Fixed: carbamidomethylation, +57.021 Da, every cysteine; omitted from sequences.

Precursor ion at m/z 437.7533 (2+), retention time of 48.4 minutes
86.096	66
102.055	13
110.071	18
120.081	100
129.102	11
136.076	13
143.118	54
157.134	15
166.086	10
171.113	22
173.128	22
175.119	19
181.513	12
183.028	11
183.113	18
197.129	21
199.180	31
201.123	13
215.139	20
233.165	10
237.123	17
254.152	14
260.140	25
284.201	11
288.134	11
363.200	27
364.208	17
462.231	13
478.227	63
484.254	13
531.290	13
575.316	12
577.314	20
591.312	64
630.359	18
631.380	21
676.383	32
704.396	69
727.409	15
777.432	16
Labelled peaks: 704.396: y6; 86.096: Imm-L/I; 591.312: y5; 478.227: y4; 143.118: a2; 363.200: y3; 171.113: b2; 175.119: y1; 284.201: b3
Call: GLLLDTSR
Probability: 50%
Alternative assignments: GILIDTSR [50%]

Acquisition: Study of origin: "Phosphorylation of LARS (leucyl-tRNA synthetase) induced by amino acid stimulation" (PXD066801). Sample origin: Homo sapiens. Sample conditions: strain: HEK293T; material: cells; genotype: overexpression of FLAG-tagged LARS; extract: anti-FLAG affinity purification, in-gel digest of LARS band. Proteolytic enzyme: trypsin. The data come from Orbitrap Eclipse.